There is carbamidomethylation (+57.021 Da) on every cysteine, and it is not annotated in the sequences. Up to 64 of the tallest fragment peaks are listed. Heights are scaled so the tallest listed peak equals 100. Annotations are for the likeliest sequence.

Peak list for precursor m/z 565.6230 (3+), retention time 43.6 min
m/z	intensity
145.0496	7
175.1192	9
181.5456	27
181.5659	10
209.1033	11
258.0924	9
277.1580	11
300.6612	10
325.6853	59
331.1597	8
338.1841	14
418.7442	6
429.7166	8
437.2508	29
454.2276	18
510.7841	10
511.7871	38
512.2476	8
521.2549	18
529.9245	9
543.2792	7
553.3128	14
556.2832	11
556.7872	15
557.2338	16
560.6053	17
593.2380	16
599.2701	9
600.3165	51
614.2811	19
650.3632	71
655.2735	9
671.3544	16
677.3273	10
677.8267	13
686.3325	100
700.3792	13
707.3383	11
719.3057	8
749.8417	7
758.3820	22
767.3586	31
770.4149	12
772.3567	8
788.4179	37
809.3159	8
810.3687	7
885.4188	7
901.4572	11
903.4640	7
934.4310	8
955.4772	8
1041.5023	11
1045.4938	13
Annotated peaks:
y1 +R: 175.1192
y5: 553.3128
y5++: 277.1580
y6 +P: 650.3632
y6++: 325.6853
y8++ +PC: 454.2276
b7: 788.4179
b9 +PC: 1045.4938
Peptide candidates:
#1 KTQVTETPCPPPSPR (confidence 90%)
PTMs: only the fixed ones | Backbone bonds with an ion: 4 of 14 | Organism: Mus musculus | Measured neutral mass: 1693.847 Da

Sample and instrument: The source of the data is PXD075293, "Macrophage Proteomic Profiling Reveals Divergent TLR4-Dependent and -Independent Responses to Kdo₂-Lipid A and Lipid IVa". Taxon: Mus musculus. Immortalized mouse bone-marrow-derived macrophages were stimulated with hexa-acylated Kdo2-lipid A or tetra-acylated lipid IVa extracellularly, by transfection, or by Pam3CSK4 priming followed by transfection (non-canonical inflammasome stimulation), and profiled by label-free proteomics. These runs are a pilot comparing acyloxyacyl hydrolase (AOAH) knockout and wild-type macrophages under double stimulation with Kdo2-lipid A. The sample: strain: immortalized bone-marrow-derived macrophages (iBMDM); material: cells; genotype: wild type; treatment: Pam3CSK4 priming then transfected Kdo2-lipid A (double stimulation); time: 6 h priming then 24 h transfection. Protease: trypsin. The instrument in this experiment was LTQ Orbitrap Elite; ions were fragmented by HCD.